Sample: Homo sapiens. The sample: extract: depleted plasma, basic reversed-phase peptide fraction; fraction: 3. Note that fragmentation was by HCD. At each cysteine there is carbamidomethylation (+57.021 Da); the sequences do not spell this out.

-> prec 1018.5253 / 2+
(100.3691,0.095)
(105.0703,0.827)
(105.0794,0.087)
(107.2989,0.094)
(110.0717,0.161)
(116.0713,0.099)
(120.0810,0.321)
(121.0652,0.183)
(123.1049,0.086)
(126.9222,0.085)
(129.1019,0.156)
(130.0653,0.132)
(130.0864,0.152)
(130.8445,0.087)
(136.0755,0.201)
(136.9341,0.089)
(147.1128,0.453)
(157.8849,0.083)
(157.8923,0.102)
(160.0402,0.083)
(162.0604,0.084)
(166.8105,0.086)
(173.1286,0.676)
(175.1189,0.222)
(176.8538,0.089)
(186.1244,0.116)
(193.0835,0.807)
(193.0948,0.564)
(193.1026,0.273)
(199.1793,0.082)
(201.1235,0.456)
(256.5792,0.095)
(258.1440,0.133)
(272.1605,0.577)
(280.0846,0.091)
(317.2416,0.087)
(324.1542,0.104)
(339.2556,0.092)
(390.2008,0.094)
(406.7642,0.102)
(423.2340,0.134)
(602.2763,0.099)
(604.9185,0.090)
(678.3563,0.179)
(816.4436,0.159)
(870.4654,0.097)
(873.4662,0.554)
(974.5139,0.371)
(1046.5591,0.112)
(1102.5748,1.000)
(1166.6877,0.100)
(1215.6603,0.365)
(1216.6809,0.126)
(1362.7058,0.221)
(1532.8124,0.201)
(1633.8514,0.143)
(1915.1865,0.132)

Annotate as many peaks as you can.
[(147.11, "y(1) +K"), (816.44, "y(7)"), (873.47, "y(8) +G"), (974.51, "y(9) +T"), (1102.57, "y(11) +GA"), (1215.66, "y(12) +L"), (1362.71, "y(13) +M[+15.9949]"), (1532.81, "y(15) +GL"), (1633.85, "y(16) +T"), (201.12, "b(2) +SL"), (272.16, "b(3) +A"), (129.10, "y(1)-H2O"), (130.09, "y(1)-NH3"), (173.13, "a(2)")]

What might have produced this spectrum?
1. SLAMTGLM[+15.9949]LGATGPTETQIK (confident)

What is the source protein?
Protein Z-dependent protease inhibitor (SERPINA10, Q9UK55), residues 106 to 125.

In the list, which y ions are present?
y1, y7, y8, y9, y11, y12, y13, y15 and y16.